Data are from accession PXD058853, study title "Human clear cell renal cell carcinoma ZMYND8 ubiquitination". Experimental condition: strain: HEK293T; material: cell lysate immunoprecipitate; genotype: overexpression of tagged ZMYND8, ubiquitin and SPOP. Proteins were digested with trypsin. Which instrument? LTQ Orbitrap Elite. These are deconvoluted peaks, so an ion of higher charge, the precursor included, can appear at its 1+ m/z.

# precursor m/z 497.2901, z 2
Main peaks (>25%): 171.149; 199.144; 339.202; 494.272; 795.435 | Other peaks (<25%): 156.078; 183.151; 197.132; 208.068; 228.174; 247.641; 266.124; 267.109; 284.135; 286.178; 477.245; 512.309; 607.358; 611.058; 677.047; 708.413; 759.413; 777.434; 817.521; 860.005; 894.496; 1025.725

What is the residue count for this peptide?
It contains 9 residues.

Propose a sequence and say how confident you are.
VVSTLPIQH
Confidence: very high

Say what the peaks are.
156.078 y1, 171.149 a2, 199.144 b2, 247.641 y4++, 266.124 y2-H2O, 267.109 y2-NH3, 284.135 y2, 286.178 b3, 339.202 internal PIQ, 477.245 y4-NH3, 494.272 y4, 607.358 y5, 708.413 y6, 777.434 y7-H2O, 795.435 y7, 894.496 y8

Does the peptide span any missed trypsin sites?
No, none.

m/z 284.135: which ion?
m/z: 284.135 | Ion: y2 | Description: the last 2 residues (QH), charge 1+